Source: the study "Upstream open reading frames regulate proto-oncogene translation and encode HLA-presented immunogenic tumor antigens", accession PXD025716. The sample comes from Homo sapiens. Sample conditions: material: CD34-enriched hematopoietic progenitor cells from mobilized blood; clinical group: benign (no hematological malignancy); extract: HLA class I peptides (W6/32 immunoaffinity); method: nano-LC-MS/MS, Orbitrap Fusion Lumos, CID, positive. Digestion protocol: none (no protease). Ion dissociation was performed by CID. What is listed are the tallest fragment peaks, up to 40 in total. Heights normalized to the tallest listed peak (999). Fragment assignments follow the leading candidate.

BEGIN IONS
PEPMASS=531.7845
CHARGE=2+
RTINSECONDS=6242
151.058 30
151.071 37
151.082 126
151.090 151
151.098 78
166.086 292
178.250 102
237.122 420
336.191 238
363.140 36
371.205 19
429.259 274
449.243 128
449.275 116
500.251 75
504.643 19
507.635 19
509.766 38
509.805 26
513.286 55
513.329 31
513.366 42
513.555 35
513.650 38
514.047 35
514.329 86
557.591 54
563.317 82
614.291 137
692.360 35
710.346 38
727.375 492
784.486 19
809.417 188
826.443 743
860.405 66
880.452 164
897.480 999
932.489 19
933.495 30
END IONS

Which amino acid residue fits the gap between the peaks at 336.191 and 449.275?
Gap 113.084: leucine or isoleucine (L/I), residue mass 113.084.

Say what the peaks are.
y1 at 166.086, y2 at 237.122, y3 at 336.191, b3 at 371.205, y4 at 449.275, b4 at 500.251, y5 at 563.317, b5 at 614.291, y6 at 692.360, b6-NH3 at 710.346, b6 at 727.375, b7-NH3 at 809.417, b7 at 826.443, b8-NH3 at 880.452, b8 at 897.480

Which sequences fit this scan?
ALWENIVAF, 0.99